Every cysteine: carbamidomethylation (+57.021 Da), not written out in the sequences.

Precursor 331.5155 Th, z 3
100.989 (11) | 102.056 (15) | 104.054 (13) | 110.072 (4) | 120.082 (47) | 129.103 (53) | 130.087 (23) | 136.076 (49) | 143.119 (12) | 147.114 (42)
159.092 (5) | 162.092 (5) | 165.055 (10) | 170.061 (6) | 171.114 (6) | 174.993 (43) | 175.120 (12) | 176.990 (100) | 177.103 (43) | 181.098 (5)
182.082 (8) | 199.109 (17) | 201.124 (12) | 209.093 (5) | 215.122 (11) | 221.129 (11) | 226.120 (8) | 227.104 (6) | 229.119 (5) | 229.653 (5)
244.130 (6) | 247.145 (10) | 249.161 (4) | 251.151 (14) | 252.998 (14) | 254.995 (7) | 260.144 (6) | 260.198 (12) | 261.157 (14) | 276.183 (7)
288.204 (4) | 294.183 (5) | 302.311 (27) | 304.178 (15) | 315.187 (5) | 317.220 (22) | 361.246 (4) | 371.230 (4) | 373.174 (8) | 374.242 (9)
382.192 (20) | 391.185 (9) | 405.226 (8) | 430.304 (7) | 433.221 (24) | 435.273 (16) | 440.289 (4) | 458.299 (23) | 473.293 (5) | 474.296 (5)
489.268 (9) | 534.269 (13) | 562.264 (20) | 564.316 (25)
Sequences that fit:
* KMMLDLNK - fairly confident
Modifications: none
Formula: C42H77N11O12S2
Mass error: +5.2 ppm
Bond coverage: 6 of 7
Protein match: Trifunctional enzyme subunit beta, mitochondrial (HADHB, O46629)
Position in protein: 182-189
Organism: Bos taurus
Neutral mass: 991.525 Da
Identified fragments:
ion	m/z
Imm-M	104.054
y1-H2O	129.103
y1-NH3	130.087
y1	147.114
y2-NH3	244.130
b2	260.144
y2	261.157
b3-H2O	373.174
y3	374.242
b3	391.185
y4	489.268

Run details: In terms of species, the sample is from Bos taurus. The study tests whether a physiologically relevant residual level of MEHP (20 nM) during in vitro maturation of bovine oocytes alters the oocytes and the blastocysts derived from them. The oocytes were matured with or without MEHP for 22 h, and a feasibility proteomic comparison was made on pools of 200 mature oocytes per group (control and MEHP). The sample: material: in vitro matured oocytes (pool of 200). Protease for the digest: trypsin. Mass spectrometer used: Q Exactive.